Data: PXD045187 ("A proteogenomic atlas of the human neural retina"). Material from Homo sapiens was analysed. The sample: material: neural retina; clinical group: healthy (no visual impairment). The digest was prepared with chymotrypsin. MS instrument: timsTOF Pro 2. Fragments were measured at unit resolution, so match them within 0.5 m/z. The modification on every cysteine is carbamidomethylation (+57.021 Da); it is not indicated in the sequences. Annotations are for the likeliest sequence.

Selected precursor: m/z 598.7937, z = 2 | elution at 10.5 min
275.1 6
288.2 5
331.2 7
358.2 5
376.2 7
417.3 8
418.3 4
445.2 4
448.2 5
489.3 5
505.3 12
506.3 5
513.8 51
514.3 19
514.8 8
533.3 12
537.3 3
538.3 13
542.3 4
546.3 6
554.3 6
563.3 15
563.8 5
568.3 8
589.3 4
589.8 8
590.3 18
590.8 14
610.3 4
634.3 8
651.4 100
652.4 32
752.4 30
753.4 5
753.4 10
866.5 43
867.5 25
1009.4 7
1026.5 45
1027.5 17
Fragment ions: 288.2 = y2 | 331.2 = b3 | 417.3 = y3 | 445.2 = b4 | 513.8 = y8(2+) | 533.3 = b9(2+) | 537.3 = y4-NH3 | 546.3 = b5 | 554.3 = y4 | 563.3 = y9(2+) | 589.8 = precursor-H2O(2+) | 634.3 = y5-NH3 | 651.4 = y5 | 652.4 = y5 M+1 | 752.4 = y6 | 753.4 = y6 M+1 | 866.5 = y7 | 867.5 = y7 M+1 | 1009.4 = y8-NH3 | 1026.5 = y8 | 1027.5 = y8 M+1
Call: AVCNTPHERL
Conf.: 99%
Mass error: -3.3 ppm | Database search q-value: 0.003 | Species: Homo sapiens | Measured neutral mass: 1195.573 Da | Order not fixed by the main ion series: none